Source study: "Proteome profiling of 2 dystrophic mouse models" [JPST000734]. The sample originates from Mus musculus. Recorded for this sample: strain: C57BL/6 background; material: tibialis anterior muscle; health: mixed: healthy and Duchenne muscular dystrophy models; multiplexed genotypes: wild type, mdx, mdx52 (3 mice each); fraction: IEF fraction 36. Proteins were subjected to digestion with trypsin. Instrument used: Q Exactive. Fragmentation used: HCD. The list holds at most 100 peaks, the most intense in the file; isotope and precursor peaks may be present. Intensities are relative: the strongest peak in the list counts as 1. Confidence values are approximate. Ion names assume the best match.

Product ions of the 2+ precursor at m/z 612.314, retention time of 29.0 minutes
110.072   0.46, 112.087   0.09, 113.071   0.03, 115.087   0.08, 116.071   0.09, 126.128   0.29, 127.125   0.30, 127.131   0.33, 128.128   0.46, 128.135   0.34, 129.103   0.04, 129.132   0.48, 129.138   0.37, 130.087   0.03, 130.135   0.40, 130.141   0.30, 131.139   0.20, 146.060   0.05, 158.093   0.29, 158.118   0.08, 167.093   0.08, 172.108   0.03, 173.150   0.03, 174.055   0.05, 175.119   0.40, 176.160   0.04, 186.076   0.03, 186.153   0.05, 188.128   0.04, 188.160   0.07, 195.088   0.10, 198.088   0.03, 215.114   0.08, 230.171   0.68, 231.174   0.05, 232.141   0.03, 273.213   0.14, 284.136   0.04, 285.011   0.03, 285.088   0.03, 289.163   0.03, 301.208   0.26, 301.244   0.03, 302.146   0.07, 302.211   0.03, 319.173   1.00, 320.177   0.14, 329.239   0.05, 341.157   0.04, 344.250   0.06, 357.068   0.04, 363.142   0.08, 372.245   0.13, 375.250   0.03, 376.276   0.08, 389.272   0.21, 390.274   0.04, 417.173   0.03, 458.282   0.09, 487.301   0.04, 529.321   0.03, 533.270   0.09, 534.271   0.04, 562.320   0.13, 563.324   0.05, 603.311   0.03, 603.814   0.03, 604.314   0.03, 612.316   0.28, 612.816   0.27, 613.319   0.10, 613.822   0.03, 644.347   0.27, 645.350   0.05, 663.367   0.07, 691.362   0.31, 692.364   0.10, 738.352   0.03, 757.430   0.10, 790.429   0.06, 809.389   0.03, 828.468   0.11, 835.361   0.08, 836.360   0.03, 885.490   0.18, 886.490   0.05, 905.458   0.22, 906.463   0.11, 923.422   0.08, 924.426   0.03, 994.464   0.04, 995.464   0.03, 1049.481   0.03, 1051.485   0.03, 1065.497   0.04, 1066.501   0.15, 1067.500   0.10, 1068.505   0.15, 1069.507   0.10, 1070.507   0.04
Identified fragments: 175.119 [y1] | 232.141 [y2] | 319.173 [y3] | 533.270 [y5] | 923.422 [y8] | 301.208 [b1] | 372.245 [b2] | 562.320 [b3] | 691.362 [b4] | 790.429 [b5] | 905.458 [b6] | 158.093 [y1-NH3] | 215.114 [y2-NH3] | 302.146 [y3-NH3] | 417.173 [y4-NH3] | 835.361 [y7-NH3] | 273.213 [a1] | 344.250 [a2] | 663.367 [a4] | 603.311 [p-H2O^2+] | 612.316 [p^2+] | 112.087 [R-NH3 immonium] | 230.171 [intact tag] | 126.128 [reporter ion] | 127.125 [reporter ion] | 127.131 [reporter ion] | 128.128 [reporter ion] | 128.135 [reporter ion] | 129.132 [reporter ion] | 129.138 [reporter ion] | 130.135 [reporter ion] | 130.141 [reporter ion] | 131.139 [reporter ion] | 231.174 [intact tag isotope] | 302.211 [b1 isotope] | 320.177 [y3 isotope] | 534.271 [y5 isotope] | 563.324 [b3 isotope] | 603.814 [p-H2O^2+ isotope] | 604.314 [p-H2O^2+ 2nd isotope] | 612.816 [p^2+ isotope] | 613.319 [p^2+ 2nd isotope] | 613.822 [p^2+ 3rd isotope] | 692.364 [b4 isotope] | 836.360 [y7-NH3 isotope] | 906.463 [b6 isotope] | 924.426 [y8 isotope]
Interpretation: (+229.16)-AAW(+3.99)EVDSGR (highly likely)
Calculated monoisotopic mass: 1222.6145 Da
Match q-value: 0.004
From protein: Medium-chain specific acyl-CoA dehydrogenase, mitochondrial (Acadm, P45952)
Residues whose order the peaks leave open: none